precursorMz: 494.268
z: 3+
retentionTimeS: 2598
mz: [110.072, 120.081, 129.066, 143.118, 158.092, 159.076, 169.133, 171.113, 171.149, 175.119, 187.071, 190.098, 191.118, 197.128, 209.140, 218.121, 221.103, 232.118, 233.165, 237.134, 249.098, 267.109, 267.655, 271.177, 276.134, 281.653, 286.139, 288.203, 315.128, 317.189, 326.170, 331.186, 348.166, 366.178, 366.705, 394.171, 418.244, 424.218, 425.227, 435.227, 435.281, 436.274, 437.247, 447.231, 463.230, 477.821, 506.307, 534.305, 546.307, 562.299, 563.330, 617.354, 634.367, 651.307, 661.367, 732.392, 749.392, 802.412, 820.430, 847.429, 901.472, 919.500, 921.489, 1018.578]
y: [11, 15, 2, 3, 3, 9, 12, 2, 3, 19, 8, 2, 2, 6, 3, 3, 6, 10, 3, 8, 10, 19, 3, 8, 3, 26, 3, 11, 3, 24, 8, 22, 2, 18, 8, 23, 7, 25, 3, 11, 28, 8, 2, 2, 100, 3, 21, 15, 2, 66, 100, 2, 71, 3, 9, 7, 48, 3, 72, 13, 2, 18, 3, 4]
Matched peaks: y(1) +R at 175.119, y(2) +L at 288.203, y(4) +AF at 506.307, y(5) +G at 563.330, y(6) +A at 634.367, y(7) +D at 749.392, y(8) +A at 820.430, y(9) +V at 919.500, b(2) +PV at 197.128, b(3) +E at 326.170, b(4) +H at 463.230, b(4)++ at 232.118, b(5) +V at 562.299, b(5)++ at 281.653, b(6) +V at 661.367, b(6)++ at 331.186, b(7)++ +A at 366.705, b(8) +D at 847.429, b(8)++ at 424.218, y(1)-NH3 at 158.092, y(2)-NH3 at 271.177, y(3)-NH3 at 418.244, y(5)-NH3 at 546.307, y(8)-H2O at 802.412, a(2) at 169.133, a(5) at 534.305, internal-AG at 129.066, internal-VA-CO at 143.118, internal-AD-CO at 159.076, internal-VA at 171.113, internal-AD at 187.071, internal-HV-CO at 209.140, internal-HV at 237.134, internal-EH-H2O at 249.098, internal-EH at 267.109, internal-GAF at 276.134, internal-VAD at 286.139, internal-ADAG at 315.128, internal-VEH-H2O at 348.166, internal-VEH at 366.178, H immonium at 110.072, F immonium at 120.081
Best hit: PVEHVVADAGAFLR
Conf.: confident, 99%
Other contenders: none
Backbone bonds with an ion: 11 of 13; Protein: RNA-binding protein NOB1 (NOB1, Q9ULX3); Residues: 3-16; Neutral mass: 1479.782 Da; Order not fixed by the main ion series: P1-V2, A11-F12

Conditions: Derived from Homo sapiens. The fragments were produced by HCD.